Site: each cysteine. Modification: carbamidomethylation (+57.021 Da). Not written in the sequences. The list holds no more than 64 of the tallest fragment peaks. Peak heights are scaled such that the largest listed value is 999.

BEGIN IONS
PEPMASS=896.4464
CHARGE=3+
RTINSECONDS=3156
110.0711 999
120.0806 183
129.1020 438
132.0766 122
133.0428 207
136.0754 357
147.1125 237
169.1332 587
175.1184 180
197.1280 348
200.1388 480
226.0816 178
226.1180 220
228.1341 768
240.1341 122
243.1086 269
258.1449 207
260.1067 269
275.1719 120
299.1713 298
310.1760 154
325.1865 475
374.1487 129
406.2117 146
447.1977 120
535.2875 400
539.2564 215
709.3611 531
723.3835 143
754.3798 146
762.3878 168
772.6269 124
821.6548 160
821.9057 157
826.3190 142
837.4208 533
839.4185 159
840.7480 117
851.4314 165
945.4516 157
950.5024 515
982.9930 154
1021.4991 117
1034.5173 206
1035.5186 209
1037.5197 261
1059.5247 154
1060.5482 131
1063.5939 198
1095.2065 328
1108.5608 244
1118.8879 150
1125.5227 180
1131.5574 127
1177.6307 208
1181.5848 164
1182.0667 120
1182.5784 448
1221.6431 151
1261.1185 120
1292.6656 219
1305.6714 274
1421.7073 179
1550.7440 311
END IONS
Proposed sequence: PVQLTDEFGNPMHITGVASSAPQYK
How sure: highly likely, 90%
Alternative assignments: nothing close
Mods: none
Theoretical neutral mass: 2686.3061 Da
Mass error: +4.2 ppm
Neutral mass: 2686.317 Da
Cleavage: one end was not made by the enzyme
Residues whose order the peaks leave open: P1-V2, T5-H13, T15-V17, A18-A21, P22-Q23
Peak annotations: imm. H = 110.0711, imm. F = 120.0806, y1-H2O = 129.1020, imm. Y = 136.0754, y1 = 147.1125, a2 = 169.1332, b2 = 197.1280, internal-GVA = 228.1341, internal-TGV-H2O = 240.1341, internal-TGV = 258.1449, y2 = 310.1760, b3 = 325.1865, y4 = 535.2875, y8 = 851.4314, y11 = 1108.5608, y21²⁺ = 1125.5227, y22²⁺ = 1182.0667, y12 = 1221.6431

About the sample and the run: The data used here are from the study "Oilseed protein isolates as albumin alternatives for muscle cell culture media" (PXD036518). Sample details: organism: Brassica napus; material: rapeseed protein isolate; extract: alkaline extraction, acid precipitation, soluble at pH 7.2, ultrafiltration 3 kDa. Enzyme: trypsin. These are HCD spectra acquired on Orbitrap Exploris 480.